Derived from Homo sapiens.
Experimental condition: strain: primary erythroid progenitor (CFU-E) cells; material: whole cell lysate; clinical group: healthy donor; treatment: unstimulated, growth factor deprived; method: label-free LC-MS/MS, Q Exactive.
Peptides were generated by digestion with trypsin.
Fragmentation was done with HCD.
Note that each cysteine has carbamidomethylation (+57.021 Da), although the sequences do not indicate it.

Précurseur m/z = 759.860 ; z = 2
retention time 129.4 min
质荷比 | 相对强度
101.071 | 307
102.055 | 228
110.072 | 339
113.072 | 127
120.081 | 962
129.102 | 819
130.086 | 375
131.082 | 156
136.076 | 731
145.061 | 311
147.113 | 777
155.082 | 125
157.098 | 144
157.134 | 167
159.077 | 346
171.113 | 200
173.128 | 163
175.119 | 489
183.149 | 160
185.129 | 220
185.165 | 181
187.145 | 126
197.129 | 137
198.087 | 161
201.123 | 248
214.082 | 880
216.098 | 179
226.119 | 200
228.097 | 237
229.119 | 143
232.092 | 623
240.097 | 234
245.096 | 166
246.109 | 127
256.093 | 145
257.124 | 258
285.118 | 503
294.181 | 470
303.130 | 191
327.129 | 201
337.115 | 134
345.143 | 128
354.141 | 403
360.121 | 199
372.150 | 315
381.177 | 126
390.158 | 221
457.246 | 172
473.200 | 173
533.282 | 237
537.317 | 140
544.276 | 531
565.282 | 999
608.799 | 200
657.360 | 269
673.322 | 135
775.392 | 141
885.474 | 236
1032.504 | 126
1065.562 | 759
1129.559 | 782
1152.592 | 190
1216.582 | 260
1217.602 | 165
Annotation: y1 +K = 147.11, y2 +F = 294.18, y3 +Y = 457.25, y4 +S = 544.28, y5 +L = 657.36, y7 +DL = 885.47, y8 +M[Oxidation] = 1032.50, y9 +P = 1129.56, y9^2 = 565.28, y10 +S = 1216.58, y10^2 = 608.80, b2 +SG = 145.06, b3 +S = 232.09, b4 +A = 303.13, b5 +S = 390.16, y1-H2O = 129.10, y1-NH3 = 130.09, y9-CH4SO = 1065.56, y9-CH4SO^2 = 533.28, y10-CH4SO = 1152.59, b3-H2O = 214.08, b4-H2O = 285.12, b5-H2O = 372.15, int. SA-CO = 131.08, int. SA = 159.08, int. LS-CO = 173.13, int. GSA-H2O = 198.09, int. LS = 201.12, int. GSA = 216.10, int. SAS-H2O = 228.10, int. DL = 229.12, int. PM[Oxidation] = 245.10, int. SAS = 246.11, int. PM[Oxidation]D = 360.12, int. PM[Oxidation]DLLS = 673.32, F immonium = 120.08, Y immonium = 136.08
Best candidate: SGSASPM[Oxidation]DLLSYFK
Chance of being right: 0.99
Competing matches: none
Modified residues: oxidation on M7; Elemental formula: C67H103N15O23S; Share of listed intensity explained: 72%; Source protein: Eosinophil peroxidase (EPX, P11678); Precursor neutral mass: 1517.705 Da